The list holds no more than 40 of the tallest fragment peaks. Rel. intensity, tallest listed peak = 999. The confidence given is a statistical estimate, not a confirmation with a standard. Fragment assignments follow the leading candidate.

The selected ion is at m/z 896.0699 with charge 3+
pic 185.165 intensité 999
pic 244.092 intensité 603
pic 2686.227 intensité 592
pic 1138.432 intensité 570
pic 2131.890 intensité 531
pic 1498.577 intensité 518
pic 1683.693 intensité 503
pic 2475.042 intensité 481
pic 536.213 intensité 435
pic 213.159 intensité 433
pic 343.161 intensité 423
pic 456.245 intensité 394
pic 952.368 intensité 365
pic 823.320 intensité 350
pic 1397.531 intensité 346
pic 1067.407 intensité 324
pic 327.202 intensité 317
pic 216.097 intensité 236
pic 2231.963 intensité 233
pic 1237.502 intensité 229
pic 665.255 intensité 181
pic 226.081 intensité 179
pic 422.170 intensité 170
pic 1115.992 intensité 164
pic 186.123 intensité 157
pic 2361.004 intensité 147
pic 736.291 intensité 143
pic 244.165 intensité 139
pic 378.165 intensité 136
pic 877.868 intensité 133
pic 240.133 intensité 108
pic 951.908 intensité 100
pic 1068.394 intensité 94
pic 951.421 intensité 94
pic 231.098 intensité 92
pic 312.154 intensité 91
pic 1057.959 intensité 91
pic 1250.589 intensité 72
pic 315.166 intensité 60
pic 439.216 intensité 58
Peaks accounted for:
* 422.170 = y3
* 536.213 = y4
* 665.255 = y5
* 736.291 = y6
* 823.320 = y7
* 952.368 = y8
* 1138.432 = y10
* 1237.502 = y11
* 1397.531 = y12
* 1498.577 = y13
* 1683.693 = y14
* 877.868 = y15++
* 2131.890 = y18
* 1115.992 = y19++
* 213.159 = b2
* 327.202 = b3
* 456.245 = b4
* 439.216 = b4-NH3
* 185.165 = a2
* 216.097 = int NE-CO
* 226.081 = int NE-H2O
* 231.098 = int TE
* 244.092 = int NE
* 343.161 = int VNE
* 378.165 = int TEF
Candidate sequences:
1. LVNEVTEFAK[Carbamidomethyl]TC[Carbamidomethyl]VADESAENC[Carbamidomethyl]DK, 90%
Modifications: carbamidomethylation on K10, carbamidomethylation on C12 and carbamidomethylation on C21; Formula: C110H176N30O44S2; Monoisotopic mass: 2685.1898 Da; Bond coverage: 16 of 22; Source protein: Albumin (ALB, P02768); Position in protein: 66-88; Organism: Homo sapiens; Neutral mass: 2685.188 Da; Residues whose order the peaks leave open: L1-V2, T6-F8, A14-D15, C21-K23

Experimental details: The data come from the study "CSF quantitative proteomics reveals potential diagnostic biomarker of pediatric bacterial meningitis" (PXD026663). Sample species: Homo sapiens. Conditions of this sample: material: cerebrospinal fluid. The digestion used trypsin. For these measurements the instrument was Q Exactive. The peak lists were processed by MaxQuant, which moves fragments of known charge to their 1+ m/z.